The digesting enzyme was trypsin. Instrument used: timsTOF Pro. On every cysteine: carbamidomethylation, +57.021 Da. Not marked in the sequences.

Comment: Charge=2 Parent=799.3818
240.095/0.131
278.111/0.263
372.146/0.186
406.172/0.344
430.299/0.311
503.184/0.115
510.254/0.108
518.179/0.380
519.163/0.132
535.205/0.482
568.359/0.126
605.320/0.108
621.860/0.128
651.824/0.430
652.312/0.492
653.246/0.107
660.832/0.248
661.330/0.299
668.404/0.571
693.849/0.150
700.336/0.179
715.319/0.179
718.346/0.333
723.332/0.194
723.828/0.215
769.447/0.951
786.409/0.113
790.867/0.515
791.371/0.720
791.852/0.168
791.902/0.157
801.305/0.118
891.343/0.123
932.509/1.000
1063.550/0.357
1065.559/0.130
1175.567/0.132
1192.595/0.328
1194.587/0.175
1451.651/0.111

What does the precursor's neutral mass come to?
1596.749 Da = 2 × (m/z − 1.00728).

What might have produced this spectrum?
YNQEMYTTHGLIK
Assignment confidence: 99%
Close rivals: none found

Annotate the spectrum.
430.299	y4+
668.404	y6+
769.447	y7+
932.509	y8+
1063.550	y9+
1192.595	y10+
660.832	y11++
278.111	b2+
406.172	b3+
535.205	b4+
1451.651	b12+
1175.567	y10-NH3+
651.824	y11-H2O++
652.312	y11-NH3++
518.179	b4-NH3+
790.867	precursor-NH3++
372.146	int. NQE
503.184	int. NQEM
661.330	y11++ isotope
791.371	precursor-NH3++ isotope

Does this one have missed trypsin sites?
The peptide contains none.

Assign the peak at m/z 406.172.
Ion: b3+. m/z: 406.172. Corresponds to the first 3 residues (YNQ), charge 1+.

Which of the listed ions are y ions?
y4, y6, y7, y8, y9, y10 and y11.